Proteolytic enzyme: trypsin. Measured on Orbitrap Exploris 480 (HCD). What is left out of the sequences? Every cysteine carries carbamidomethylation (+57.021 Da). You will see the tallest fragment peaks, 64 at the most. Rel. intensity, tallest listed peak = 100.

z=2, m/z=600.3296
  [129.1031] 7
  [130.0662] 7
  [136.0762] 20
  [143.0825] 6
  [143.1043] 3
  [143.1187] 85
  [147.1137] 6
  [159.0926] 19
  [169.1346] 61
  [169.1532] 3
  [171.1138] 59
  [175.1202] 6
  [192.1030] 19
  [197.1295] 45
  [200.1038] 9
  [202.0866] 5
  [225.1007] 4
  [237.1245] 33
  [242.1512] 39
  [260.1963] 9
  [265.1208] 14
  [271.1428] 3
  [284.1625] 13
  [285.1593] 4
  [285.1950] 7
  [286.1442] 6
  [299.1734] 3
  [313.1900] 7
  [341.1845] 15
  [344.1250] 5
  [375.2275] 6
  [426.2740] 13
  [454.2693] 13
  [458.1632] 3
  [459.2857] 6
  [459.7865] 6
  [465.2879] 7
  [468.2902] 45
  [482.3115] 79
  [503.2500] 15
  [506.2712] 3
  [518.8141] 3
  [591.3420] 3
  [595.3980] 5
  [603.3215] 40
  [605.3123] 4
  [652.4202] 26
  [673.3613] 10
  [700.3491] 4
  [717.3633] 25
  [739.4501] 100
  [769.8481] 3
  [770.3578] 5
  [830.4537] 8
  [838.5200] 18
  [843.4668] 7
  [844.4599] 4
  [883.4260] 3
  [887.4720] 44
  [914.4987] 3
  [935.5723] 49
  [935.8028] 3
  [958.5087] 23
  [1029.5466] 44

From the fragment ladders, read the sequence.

A neutral mass of 1198.645 Da follows from the precursor at m/z 600.3296 with charge 2+.

The y series is read from the C-terminus and starts from water plus a proton (19.018):
y1 147.1137: +128.0959 = K
y2 260.1963: +113.0826 = L/I
y3 375.2275: +115.0312 = D
y4 506.2712: +131.0437 = M
y5 603.3215: +97.0503 = P
y6 717.3633: +114.0418 = N
y7 830.4537: +113.0904 = L/I
y8 887.4720: +57.0183 = G
y9 958.5087: +71.0367 = A
y10 1029.5466: +71.0379 = A
MH+ minus the last y ion: 170.11 = possibly A + V, or G + L/I

Reading from the N-terminal end, the b series starts at a proton (1.007):
b2 171.1138: +170.1065 = possibly A + V, or G + L/I
b3 242.1512: +71.0374 = A
b4 313.1900: +71.0388 = A

Combined: {170.1065}AAGLNPMDLK. These steps give only the mass of each gap. I and L are not distinguished.

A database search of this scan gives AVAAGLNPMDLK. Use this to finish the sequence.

- AV: calculated 170.106, observed 170.1065
Its calculated mass is 1198.638 Da, and the precursor gives 1198.645.

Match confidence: 99%
What each peak is: 147.1137: y1, 260.1963: y2, 375.2275: y3, 506.2712: y4, 603.3215: y5, 717.3633: y6, 830.4537: y7, 887.4720: y8, 958.5087: y9, 1029.5466: y10, 171.1138: b2, 242.1512: b3, 313.1900: b4, 129.1031: y1-H2O, 465.2879: b6-H2O, 143.1187: a2, 285.1950: a4, 200.1038: AAG internal, 285.1593: GLN internal, 299.1734: VAAG internal